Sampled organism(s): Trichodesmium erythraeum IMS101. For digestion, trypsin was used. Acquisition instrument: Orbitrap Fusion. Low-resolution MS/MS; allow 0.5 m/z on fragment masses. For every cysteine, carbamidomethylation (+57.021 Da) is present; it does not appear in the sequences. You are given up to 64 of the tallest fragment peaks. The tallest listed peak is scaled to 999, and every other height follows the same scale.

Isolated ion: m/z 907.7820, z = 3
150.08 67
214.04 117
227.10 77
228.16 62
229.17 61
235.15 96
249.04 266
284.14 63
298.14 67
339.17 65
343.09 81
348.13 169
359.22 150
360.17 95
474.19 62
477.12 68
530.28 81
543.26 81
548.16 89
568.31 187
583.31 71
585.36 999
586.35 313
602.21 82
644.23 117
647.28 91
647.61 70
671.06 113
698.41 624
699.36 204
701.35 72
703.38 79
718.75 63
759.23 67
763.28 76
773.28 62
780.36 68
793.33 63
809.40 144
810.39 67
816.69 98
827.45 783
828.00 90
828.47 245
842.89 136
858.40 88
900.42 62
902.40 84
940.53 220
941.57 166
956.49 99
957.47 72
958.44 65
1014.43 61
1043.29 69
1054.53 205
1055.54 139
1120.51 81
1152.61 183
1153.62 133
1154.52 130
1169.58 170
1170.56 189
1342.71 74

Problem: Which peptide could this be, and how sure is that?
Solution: {"TM[Oxidation]VEAVKDETGLDFDNLELPEAIR": "99%"}

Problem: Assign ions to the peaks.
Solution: y3 +AIR (359.22), y5 +PE (585.36), y6 +L (698.41), y7 +E (827.45), y8 +L (940.53), y9 +N (1054.53), y10 +D (1169.58), b2 +TM[Oxidation] (249.04), b3 +V (348.13), b4 +E (477.12), b5 +A (548.16), b6 +V (647.28), b10 (1120.51), b13^2 +GLD (703.38), y5-NH3 (568.31), y7-H2O (809.40), y10-NH3 (1152.61), y15-H2O^2 (842.89), b5-H2O (530.28), y5 M+1 (586.35), y6 M+1 (699.36), y8 M+1 (941.57), y9 M+1 (1055.54), y10-NH3 M+1 (1153.62)

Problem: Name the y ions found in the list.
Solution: y3, y5, y6, y7, y8, y9 and y10.

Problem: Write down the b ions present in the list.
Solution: b2, b3, b4, b5, b6, b10 and b13.